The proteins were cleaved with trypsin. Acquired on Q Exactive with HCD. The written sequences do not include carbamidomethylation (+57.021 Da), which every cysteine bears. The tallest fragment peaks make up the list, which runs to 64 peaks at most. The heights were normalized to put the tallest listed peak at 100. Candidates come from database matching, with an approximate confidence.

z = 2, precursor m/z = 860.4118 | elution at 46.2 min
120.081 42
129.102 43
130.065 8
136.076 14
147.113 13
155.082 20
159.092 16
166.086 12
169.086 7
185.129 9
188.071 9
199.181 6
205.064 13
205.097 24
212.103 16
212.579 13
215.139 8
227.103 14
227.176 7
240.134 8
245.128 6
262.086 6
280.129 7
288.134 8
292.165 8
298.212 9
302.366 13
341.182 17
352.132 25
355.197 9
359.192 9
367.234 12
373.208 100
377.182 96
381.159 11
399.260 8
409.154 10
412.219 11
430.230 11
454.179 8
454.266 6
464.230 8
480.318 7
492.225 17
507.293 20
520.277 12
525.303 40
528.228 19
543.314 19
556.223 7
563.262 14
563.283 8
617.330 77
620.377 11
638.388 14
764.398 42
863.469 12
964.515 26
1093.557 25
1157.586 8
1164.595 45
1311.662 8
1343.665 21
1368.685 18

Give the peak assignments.
373.208 y3, 617.330 y5, 1164.595 y10, 129.102 y1-H2O, 764.398 y6, 120.081 imm. F, 964.515 y8, 352.132 b3, 1093.557 y9, 205.097 b2, 528.228 a5, 1368.685 y12, 492.225 b5-CH4SO, 563.262 b6-CH4SO, 227.103 internal-PE, 147.113 y1, 205.064 internal-GM[+15.9949], 520.277 y4, 863.469 y7, 381.159 a4, 409.154 b4, 355.197 y3-H2O, 1311.662 y11, 288.134 b3-CH4SO, 556.223 b5, 245.128 internal-FP, 262.086 internal-GM[+15.9949]G

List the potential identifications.
FGM[+15.9949]GFAQ[+0.9840]TVFPFPEK, 0.99

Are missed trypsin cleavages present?
None were missed.